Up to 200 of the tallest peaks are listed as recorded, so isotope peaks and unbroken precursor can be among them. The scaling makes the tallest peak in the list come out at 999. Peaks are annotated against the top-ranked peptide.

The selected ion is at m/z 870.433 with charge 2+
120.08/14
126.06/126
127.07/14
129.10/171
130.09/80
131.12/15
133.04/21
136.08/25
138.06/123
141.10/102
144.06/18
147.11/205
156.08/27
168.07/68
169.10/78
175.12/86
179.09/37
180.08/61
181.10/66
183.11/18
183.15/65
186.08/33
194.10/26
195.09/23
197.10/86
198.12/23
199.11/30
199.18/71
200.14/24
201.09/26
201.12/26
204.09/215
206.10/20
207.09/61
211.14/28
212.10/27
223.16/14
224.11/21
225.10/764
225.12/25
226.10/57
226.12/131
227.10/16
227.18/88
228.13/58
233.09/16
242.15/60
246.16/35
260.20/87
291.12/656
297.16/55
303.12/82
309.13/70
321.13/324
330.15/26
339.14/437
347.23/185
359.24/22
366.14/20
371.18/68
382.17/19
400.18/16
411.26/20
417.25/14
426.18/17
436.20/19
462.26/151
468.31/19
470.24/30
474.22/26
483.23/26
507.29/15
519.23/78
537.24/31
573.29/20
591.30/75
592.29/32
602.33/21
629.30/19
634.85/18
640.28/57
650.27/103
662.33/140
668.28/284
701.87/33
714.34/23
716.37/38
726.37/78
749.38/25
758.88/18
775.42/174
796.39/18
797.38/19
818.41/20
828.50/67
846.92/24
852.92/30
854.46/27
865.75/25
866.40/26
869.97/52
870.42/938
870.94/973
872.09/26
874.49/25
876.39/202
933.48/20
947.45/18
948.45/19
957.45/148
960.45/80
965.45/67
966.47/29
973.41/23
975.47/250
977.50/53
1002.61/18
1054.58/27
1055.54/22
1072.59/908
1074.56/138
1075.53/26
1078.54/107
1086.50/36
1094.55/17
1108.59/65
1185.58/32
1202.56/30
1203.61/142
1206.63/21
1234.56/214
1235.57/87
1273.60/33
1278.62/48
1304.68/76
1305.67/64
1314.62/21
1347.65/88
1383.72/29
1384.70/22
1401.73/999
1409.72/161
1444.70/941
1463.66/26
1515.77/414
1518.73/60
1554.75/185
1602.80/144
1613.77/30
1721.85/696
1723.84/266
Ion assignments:
| m/z | ion |
|---|---|
| 129.10 | y1-H2O |
| 130.09 | y1-NH3 |
| 147.11 | y1 |
| 181.10 | PT-H2O internal |
| 183.11 | TV-H2O internal |
| 197.10 | a2 |
| 199.11 | PT internal |
| 201.09 | AE internal |
| 201.12 | TV internal |
| 207.09 | b2-H2O |
| 212.10 | NP internal |
| 225.10 | b2 |
| 226.10 | b2+i |
| 227.10 | b2+2i |
| 233.09 | TM internal |
| 260.20 | y2 |
| 321.13 | b3-H2O |
| 330.15 | PTM internal |
| 339.14 | b3 |
| 347.23 | y3 |
| 400.18 | SNPT internal |
| 411.26 | PTVL internal |
| 436.20 | b4 |
| 462.26 | y4 |
| 474.22 | b9-H2O²⁺ |
| 483.23 | b9²⁺ |
| 519.23 | b5-H2O |
| 537.24 | b5 |
| 573.29 | y5-H2O |
| 591.30 | y5 |
| 640.28 | a6 |
| 650.27 | b6-H2O |
| 662.33 | y6 |
| 668.28 | b6 |
| 749.38 | y14-H2O²⁺ |
| 775.42 | y7 |
| 797.38 | b15²⁺ |
| 874.49 | y8 |
| 947.45 | b9-H2O |
| 948.45 | b9-H2O+i |
| 965.45 | b9 |
| 1054.58 | y10-H2O |
| 1072.59 | y10 |
| 1078.54 | b10 |
| 1203.61 | y11 |
| 1278.62 | b12 |
| 1304.68 | y12 |
| 1383.72 | y13-H2O |
| 1384.70 | y13-NH3 |
| 1401.73 | y13 |
| 1463.66 | b14-NH3 |
| 1515.77 | y14 |
| 1602.80 | y15 |
Peptide call: HSNPTMPTVLAEDSLK
How sure: confident, 99%
Mods: none
Chemical formula: C74H122N20O26S
Intensity explained: 43%
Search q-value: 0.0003
Measured neutral mass: 1738.851 Da
Stretches of unproven order: P7-T8

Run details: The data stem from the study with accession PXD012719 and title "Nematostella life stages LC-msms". Biological source: Nematostella vectensis. Cleavage enzyme: trypsin. Acquisition instrument: Q Exactive. Note that fragments of known charge are reported as if singly charged.